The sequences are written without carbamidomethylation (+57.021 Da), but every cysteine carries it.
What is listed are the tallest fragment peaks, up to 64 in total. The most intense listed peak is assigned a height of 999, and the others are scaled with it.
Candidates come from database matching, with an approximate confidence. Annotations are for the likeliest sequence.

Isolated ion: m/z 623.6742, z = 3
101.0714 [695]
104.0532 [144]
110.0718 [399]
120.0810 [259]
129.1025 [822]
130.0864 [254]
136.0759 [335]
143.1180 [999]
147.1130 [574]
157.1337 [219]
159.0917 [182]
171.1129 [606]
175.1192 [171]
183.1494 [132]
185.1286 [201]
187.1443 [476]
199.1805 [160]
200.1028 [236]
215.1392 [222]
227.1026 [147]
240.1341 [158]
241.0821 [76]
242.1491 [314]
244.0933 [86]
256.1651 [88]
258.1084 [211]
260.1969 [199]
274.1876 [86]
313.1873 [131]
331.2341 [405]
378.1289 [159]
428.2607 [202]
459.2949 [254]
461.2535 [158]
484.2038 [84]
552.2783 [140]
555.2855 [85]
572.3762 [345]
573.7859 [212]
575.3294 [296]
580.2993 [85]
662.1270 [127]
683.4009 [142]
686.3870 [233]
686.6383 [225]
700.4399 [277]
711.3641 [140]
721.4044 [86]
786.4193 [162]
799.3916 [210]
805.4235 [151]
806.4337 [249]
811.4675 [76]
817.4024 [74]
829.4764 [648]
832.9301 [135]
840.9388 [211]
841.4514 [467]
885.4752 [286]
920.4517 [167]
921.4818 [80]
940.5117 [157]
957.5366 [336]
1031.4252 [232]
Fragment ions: 101.07 (imm. Q); 129.10 (y(1)-18); 130.09 (y(1)-17); 143.12 (a(2)); 147.11 (y(1)); 157.13 (internal AL-28); 171.11 (b(2)); 185.13 (internal AL); 200.10 (internal AQ); 242.15 (internal QL); 244.09 (internal DQ); 258.11 (internal QE); 260.20 (y(2)); 313.19 (internal LQA); 331.23 (y(3)); 459.29 (y(4)); 572.38 (y(5)); 700.44 (y(6)); 721.40 (y(12)^2); 799.39 (b(7)); 811.47 (y(7)-18); 829.48 (y(7)); 885.48 (y(15)^2); 940.51 (y(8)-17); 957.54 (y(8))
Leading candidate: VAQEKDQLQEQLQALK
Match confidence: firm
Elemental formula: C80H137N23O28
Error: +0.2 ppm
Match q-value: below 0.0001
From protein: Nuclear mitotic apparatus protein 1 (NUMA1, Q14980)
Protein's organism: Homo sapiens
Precursor neutral mass: 1868.001 Da
Order not fixed by the main ion series: Q3-E4, K5-Q7

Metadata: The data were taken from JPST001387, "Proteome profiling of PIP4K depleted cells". Organism of origin: Homo sapiens. Conditions of this sample: strain: U2OS; material: cells. Enzyme: trypsin. Analysis was carried out on Q Exactive.